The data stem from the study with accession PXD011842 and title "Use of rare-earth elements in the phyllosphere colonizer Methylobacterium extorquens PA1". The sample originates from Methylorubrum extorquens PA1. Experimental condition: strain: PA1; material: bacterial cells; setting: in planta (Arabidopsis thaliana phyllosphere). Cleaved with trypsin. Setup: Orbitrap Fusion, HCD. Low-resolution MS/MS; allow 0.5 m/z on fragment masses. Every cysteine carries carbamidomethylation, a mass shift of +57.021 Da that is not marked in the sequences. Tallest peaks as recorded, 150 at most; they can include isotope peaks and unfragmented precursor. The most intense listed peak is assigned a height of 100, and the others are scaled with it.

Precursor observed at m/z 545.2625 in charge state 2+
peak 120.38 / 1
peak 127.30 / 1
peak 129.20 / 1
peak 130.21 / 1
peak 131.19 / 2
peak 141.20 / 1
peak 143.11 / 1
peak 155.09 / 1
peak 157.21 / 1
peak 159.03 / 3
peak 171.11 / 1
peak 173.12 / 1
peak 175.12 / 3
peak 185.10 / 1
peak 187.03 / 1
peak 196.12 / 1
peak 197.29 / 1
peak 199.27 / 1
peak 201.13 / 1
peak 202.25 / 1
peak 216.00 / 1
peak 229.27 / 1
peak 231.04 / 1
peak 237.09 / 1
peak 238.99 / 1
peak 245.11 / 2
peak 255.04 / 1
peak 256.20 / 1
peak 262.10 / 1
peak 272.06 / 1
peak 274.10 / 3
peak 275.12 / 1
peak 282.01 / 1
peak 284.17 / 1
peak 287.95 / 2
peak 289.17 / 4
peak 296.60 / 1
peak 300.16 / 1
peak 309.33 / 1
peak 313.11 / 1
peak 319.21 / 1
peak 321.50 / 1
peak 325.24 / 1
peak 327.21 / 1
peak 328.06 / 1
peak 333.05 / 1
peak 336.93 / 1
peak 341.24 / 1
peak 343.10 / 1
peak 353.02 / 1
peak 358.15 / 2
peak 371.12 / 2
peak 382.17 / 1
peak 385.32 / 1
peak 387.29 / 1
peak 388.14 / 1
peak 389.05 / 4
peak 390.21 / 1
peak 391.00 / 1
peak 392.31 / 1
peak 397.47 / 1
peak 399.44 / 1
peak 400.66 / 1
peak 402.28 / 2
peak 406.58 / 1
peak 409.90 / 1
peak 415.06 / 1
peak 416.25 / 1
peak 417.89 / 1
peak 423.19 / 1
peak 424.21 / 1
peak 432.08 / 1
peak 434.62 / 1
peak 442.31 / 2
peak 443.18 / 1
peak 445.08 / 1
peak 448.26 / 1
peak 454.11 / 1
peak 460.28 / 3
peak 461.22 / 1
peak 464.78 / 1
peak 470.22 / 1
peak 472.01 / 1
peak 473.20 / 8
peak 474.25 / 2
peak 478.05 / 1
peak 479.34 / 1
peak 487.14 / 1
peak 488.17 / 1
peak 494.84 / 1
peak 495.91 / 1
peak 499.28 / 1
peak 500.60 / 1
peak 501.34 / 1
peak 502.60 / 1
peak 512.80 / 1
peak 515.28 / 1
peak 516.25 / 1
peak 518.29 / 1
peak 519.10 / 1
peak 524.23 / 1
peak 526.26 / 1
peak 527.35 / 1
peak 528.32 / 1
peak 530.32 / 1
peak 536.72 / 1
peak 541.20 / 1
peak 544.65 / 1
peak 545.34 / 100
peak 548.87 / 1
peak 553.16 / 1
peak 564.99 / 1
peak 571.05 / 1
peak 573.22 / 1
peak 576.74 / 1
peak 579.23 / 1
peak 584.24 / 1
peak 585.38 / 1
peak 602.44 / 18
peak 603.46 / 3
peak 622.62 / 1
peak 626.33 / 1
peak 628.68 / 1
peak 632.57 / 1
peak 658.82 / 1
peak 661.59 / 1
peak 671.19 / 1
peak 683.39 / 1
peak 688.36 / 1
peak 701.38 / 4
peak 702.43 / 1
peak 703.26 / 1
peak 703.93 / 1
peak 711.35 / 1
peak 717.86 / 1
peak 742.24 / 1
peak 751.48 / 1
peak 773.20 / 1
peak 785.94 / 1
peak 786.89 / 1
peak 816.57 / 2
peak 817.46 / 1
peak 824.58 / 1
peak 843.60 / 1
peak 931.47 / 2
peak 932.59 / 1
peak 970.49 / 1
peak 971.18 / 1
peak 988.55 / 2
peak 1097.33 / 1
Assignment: TGDDVEAINR
Est. probability: 0.99
Precursor mass error: +0.6 ppm
Bonds covered: 9 of 9
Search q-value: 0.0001
From protein: ATP-dependent Clp protease ATP-binding subunit ClpA (clpA, A0A1S1P5W2)
Protein's organism: Methylorubrum extorquens
Measured neutral mass: 1088.510 Da
Fragment matches: a_2 (131.19) | b_2 (159.03) | y_1 (175.12) | b_3-H2O (256.20) | b_3 (274.10) | y_2 (289.17) | b_4-H2O (371.12) | b_4 (389.05) | b_4 13C (390.21) | y_3 (402.28) | b_5-H2O (470.22) | y_4 (473.20) | y_4 13C (474.25) | b_5 (488.17) | y_5 (602.44) | y_5 13C (603.46) | b_7 (688.36) | y_6 (701.38) | y_6 13C (702.43) | y_7 (816.57) | y_7 13C (817.46) | y_8 (931.47) | y_8 13C (932.59) | y_9-H2O (970.49) | y_9 (988.55)